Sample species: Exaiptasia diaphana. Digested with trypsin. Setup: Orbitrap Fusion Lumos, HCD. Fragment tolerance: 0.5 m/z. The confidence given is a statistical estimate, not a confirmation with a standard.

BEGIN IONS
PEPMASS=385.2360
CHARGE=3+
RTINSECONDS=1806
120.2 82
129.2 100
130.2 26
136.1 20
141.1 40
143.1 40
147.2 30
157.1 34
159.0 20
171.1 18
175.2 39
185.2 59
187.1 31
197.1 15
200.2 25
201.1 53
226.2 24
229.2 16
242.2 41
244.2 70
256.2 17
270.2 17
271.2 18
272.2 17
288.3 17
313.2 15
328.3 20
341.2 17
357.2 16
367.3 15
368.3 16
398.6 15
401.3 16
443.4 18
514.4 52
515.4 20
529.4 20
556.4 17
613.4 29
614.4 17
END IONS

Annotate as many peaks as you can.
147.2 y1 +K, 244.2 y2 +P, 443.4 y4 +AK, 514.4 y5 +A, 613.4 y6 +V, 187.1 b2 +AD, 271.2 b6 2+, 129.2 y1-H2O, 226.2 y2-H2O, 159.0 a2, 515.4 y5 iso1

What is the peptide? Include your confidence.
ADLAGLVAAKPK
Posterior probability: 0.99

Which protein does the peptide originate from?
Uncharacterized protein (A0A913XSL4), residues 121 to 132.

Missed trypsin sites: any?
Missed cleavages: none.

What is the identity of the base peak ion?
The peak at m/z 129.2 belongs to y1-H2O, i.e. the last residue (K), charge 1+ after loss of water.